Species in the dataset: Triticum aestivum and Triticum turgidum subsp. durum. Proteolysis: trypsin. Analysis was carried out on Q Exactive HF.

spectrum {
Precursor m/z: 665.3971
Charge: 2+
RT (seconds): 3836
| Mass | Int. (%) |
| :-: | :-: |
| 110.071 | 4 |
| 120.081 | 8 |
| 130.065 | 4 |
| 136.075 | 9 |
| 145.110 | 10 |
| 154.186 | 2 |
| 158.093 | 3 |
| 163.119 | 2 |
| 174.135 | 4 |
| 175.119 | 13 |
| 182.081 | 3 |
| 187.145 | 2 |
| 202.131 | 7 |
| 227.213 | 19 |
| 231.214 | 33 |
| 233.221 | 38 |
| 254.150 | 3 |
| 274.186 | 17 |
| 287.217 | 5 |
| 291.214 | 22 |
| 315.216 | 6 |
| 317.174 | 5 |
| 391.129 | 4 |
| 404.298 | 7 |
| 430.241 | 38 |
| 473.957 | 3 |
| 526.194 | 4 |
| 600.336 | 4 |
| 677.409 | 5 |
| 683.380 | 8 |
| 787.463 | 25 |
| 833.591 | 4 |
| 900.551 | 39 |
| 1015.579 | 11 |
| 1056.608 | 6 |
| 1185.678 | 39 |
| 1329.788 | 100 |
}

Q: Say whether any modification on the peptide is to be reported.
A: Yes. To report: an iTRAQ 4-plex tag on the N-terminus.

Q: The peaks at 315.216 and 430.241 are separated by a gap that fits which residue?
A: A difference of 115.025 is observed; it matches aspartate (D), residue mass 115.027.

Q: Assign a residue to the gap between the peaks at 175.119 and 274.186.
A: The two peaks differ by 99.067; this matches valine (V), residue mass 99.068.

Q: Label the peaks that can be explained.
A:
m/z 175.119: y1+
m/z 274.186: y2+
m/z 787.463: y7+
m/z 900.551: y8+
m/z 1015.579: y9+
m/z 202.131: b1+
m/z 315.216: b2+
m/z 430.241: b3+
m/z 1056.608: b9+
m/z 158.093: y1-NH3+
m/z 683.380: b6-H2O+
m/z 174.135: a1+
m/z 287.217: a2+
m/z 1329.788: prec+
m/z 145.110: cleaved tag

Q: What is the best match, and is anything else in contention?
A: (itraq4)-GLDIGTLIEVR
Confidence: near certain

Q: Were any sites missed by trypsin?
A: Zero.

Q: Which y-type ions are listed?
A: y1, y2, y7, y8 and y9.

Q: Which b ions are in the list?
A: b1, b2, b3 and b9.